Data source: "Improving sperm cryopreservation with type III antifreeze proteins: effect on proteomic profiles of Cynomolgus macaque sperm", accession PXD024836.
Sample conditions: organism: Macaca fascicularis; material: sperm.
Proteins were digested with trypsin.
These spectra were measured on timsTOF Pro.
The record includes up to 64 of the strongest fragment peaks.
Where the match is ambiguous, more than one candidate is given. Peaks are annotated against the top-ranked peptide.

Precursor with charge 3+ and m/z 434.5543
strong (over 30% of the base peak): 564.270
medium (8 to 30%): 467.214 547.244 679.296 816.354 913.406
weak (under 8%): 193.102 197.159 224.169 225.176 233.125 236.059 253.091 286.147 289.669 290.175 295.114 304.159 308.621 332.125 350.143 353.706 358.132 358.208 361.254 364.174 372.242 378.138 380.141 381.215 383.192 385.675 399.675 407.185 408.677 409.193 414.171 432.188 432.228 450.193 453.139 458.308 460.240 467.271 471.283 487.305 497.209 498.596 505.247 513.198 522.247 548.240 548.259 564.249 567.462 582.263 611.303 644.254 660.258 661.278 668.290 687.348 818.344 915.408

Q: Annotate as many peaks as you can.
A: 304.159 y2 +ER | 467.214 y3 +Y | 564.270 y4 +P | 679.296 y5 +D | 816.354 y6 +H | 408.677 y6^2 | 913.406 y7 +P | 286.147 y2-H2O | 450.193 y3-NH3 | 547.244 y4-NH3 | 399.675 y6-H2O^2 | 361.254 a3 | 253.091 internal HD | 350.143 internal PHD | 358.208 internal LFP | 497.209 internal FPHD

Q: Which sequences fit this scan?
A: KLFPHDPYER
Match confidence: confident, 99%
Close rivals: none close

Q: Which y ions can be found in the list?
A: y2, y3, y4, y5, y6 and y7.